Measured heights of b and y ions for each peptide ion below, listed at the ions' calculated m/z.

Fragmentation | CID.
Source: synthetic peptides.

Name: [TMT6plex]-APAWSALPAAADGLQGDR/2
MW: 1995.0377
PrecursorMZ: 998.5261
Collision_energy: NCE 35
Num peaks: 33
301.207 12 b1
398.260 2 b2
469.297 10 b3
475.226 1 y4
487.239 6 y10 2+
588.310 1 y5
592.307 3 y12 2+
627.826 7 y13 2+
645.331 98 y6
655.377 13 b4
742.409 15 b5
760.358 7 y7
813.446 37 b6
831.396 11 y8
848.426 5 y17 2+
902.433 6 y9
926.530 80 b7
973.470 5 y10
1023.582 3 b8
1070.522 100 y11
1094.620 6 b9
1165.657 8 b10
1183.607 17 y12
1236.694 4 b11
1254.644 15 y13
1341.676 23 y14
1351.721 54 b12
1408.742 2 b13
1521.826 4 b14
1527.755 5 y15
1649.885 2 b15
1695.845 38 y17
1821.933 9 b17

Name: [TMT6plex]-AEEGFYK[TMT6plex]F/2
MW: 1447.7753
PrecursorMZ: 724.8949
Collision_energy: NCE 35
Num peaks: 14
301.207 6 b1
430.250 9 b2
523.344 7 y2
559.292 14 b3
574.795 1 y7 2+
616.314 4 b4
642.355 100 b7 2+
686.407 9 y3
763.382 5 b5
833.476 2 y4
890.497 14 y5
926.446 6 b6
1019.540 9 y6
1148.583 6 y7

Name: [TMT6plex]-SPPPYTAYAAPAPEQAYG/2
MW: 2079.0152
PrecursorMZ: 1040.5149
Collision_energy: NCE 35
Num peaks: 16
317.202 2 b1
664.294 17 y6
735.331 1 y7
771.424 1 b5
832.384 96 y8
872.472 3 b6
903.421 54 y9
943.509 9 b7
974.458 11 y10
1106.572 12 b8
1137.521 7 y11
1177.609 54 b9
1208.558 2 y12
1248.646 100 b10
1416.736 17 b12
1763.828 6 y17

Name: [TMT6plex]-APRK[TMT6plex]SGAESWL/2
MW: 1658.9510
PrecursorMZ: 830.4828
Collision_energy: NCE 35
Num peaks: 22
301.207 16 b1
318.181 1 y2
398.260 1 b2
499.829 4 b5 2+
528.340 9 b6 2+
554.361 6 b3
563.858 17 b7 2+
605.293 14 y5
628.380 100 b8 2+
631.856 1 y9 2+
671.896 50 b9 2+
680.383 40 y10 2+
749.346 6 y7
764.935 66 b10 2+
911.619 2 b4
998.651 2 b5
1055.673 2 b6
1106.604 10 y8
1126.710 3 b7
1255.752 6 b8
1342.784 14 b9
1359.758 26 y10

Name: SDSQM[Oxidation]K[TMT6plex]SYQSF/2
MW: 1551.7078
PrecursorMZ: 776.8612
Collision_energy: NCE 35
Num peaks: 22
253.118 2 y2
381.177 9 y3
418.157 2 b4
461.729 1 b6 2+
494.769 4 y6 2+
505.245 6 b7 2+
544.240 6 y4
565.192 8 b5
568.286 5 y7 2+
586.776 11 b8 2+
631.272 10 y5
632.316 14 y8 2+
650.806 100 b9 2+
675.832 30 y9 2+
694.322 93 b10 2+
733.345 21 y10 2+
922.450 30 b6
988.530 13 y6
1009.482 19 b7
1135.566 8 y7
1172.546 39 b8
1300.604 4 b9

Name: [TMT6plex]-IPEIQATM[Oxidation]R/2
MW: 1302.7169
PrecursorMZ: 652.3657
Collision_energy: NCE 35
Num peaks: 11
343.254 87 b1
481.242 4 y8 2+
494.239 1 y4
569.350 15 b3
682.434 3 b4
735.382 10 y6
810.492 5 b5
881.529 4 b6
961.477 100 y8
982.577 3 b7
1129.612 2 b8